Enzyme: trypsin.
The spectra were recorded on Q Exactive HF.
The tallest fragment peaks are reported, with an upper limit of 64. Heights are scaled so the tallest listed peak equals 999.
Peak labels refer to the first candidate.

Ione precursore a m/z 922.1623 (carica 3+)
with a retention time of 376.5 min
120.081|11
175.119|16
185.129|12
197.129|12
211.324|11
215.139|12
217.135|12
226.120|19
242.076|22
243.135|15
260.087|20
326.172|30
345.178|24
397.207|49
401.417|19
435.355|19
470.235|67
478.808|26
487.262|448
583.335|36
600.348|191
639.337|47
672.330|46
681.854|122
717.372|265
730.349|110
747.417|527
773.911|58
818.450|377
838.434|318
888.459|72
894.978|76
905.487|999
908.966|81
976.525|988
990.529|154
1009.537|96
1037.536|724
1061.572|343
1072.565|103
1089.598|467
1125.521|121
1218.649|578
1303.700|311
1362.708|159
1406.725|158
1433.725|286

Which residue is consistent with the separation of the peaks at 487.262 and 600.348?
gap=113.086; residue=leucine or isoleucine (L/I); residue mass=113.084

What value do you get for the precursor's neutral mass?
It comes to 2763.465 Da, via (m/z − 1.00728) × 3.

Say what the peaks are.
175.119 y1+ +R, 487.262 y4+ +PQS, 600.348 y5+ +L, 747.417 y6+ +F, 818.450 y7+ +A, 905.487 y8+ +S, 976.525 y9+ +A, 1089.598 y10+ +L, 1218.649 y11+ +E, 260.087 b3+ +DSG, 730.349 b8+, 1037.536 b11+ +PPL, 1362.708 b14+ +PVE, 681.854 b14++, 1433.725 b15+ +A, 717.372 b15++, 773.911 b16++ +L, 838.434 b17++ +E, 894.978 b18++ +L, 1009.537 b21++ +ASA, 470.235 y4-NH3+, 888.459 y8-NH3+, 1072.565 y10-NH3+, 242.076 b3-H2O+, 185.129 int. AL, 197.129 int. PV, 215.139 int. LE-CO, 226.120 int. PQ, 243.135 int. LE, 326.172 int. PVE, 345.178 int. SGLS, 397.207 int. PVEA, 639.337 int. PVEALE, 120.081 Imm-F

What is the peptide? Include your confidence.
DSGLSGGRPPLPVEALELASAFLPQSR - high, 99%